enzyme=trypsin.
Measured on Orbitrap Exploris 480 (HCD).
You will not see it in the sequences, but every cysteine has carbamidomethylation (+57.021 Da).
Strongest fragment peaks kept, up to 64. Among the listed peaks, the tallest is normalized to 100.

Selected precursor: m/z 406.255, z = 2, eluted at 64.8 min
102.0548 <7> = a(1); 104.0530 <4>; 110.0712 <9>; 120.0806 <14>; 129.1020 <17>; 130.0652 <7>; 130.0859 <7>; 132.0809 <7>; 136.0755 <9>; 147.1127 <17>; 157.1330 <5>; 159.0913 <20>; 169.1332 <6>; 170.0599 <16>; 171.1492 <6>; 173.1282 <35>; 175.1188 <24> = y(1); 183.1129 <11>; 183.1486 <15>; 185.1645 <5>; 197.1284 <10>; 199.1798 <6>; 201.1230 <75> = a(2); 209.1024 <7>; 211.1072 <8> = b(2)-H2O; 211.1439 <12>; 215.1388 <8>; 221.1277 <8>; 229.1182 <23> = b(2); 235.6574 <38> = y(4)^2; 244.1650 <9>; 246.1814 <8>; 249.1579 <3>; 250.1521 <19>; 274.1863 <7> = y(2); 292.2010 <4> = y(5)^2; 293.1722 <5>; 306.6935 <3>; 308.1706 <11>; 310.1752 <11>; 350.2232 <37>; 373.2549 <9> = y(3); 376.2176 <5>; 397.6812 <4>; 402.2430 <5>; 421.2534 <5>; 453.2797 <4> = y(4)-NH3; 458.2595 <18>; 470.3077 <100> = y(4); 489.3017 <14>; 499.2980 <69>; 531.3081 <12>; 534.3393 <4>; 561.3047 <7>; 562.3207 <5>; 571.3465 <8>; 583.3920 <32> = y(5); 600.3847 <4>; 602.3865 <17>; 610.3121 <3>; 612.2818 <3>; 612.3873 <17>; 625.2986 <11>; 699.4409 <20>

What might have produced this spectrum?
EVLPVVR 90%; EVIPVVR 5%
The I/L forms fit the peaks equally well.

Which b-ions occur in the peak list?
b2.